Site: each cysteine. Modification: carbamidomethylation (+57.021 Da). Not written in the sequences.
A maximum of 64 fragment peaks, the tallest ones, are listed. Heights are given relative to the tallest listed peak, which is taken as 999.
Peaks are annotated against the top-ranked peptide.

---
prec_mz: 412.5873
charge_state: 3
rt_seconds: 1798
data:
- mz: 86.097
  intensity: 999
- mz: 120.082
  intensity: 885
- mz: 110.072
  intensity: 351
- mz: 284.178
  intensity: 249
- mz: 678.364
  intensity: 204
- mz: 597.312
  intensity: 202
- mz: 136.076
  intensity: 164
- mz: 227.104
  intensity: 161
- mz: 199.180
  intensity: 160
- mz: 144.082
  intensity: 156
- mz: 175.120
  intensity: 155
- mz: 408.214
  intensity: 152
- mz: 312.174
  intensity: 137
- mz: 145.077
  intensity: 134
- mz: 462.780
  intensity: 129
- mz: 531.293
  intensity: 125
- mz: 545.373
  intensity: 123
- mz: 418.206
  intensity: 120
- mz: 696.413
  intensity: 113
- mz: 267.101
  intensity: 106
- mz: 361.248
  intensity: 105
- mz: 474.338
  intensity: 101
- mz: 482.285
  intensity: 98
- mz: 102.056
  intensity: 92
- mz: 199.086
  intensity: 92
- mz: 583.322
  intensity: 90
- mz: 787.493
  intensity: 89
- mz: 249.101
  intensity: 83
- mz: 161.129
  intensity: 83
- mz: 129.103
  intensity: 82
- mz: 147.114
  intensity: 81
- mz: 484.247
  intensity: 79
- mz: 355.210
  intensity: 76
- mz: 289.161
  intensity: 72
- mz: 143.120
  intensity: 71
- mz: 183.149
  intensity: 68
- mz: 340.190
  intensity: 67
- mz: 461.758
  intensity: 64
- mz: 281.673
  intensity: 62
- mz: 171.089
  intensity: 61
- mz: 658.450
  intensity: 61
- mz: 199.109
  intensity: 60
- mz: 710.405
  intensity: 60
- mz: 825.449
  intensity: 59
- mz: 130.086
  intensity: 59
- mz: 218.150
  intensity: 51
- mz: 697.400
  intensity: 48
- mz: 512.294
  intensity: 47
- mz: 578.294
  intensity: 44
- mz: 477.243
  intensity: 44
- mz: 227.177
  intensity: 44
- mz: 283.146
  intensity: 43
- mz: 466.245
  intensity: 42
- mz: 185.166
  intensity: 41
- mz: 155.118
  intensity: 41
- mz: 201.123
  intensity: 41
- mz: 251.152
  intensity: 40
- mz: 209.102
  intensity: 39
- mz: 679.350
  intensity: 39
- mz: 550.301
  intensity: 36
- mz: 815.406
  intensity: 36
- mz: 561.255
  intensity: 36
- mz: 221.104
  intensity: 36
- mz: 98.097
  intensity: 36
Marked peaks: no assignments
Rank 1: unknown
Neutral mass: 1234.740 Da

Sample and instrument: This one is from Homo sapiens. Conditions of this sample: material: kidney biopsy, formalin-fixed paraffin-embedded; clinical group: focal segmental glomerulosclerosis (children). The enzyme used for digestion was trypsin. The peptide ions were fragmented by HCD; the mass spectrometer was Q Exactive HF.